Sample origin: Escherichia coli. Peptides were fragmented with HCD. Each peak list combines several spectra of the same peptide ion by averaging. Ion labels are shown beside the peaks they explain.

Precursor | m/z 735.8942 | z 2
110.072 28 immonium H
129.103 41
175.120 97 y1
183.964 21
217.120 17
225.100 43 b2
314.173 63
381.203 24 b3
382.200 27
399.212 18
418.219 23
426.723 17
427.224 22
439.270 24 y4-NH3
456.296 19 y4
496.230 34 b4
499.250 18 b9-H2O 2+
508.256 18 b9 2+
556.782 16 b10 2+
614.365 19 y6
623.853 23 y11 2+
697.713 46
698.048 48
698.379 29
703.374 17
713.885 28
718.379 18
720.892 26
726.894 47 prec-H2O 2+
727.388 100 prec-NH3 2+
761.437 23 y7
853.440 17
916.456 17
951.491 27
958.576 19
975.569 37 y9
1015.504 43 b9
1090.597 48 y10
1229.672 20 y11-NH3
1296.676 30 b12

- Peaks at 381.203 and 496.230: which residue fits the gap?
  The residue mass of aspartate (D) is 115.027, which matches the gap of 115.027.

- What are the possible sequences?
  1) SHRDTLFSAPIAR: firm, 99%

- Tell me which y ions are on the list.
  y1, y4, y6, y7, y9, y10 and y11.

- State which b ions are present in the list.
  b2, b3, b4, b9, b10 and b12.

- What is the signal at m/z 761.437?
  Ion y7 is the peak at m/z 761.437: the last 7 residues (FSAPIAR), charge 1+.

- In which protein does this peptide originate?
  Carboxy-S-adenosyl-L-methionine synthase (cmoA, P76290), residues 2 to 14.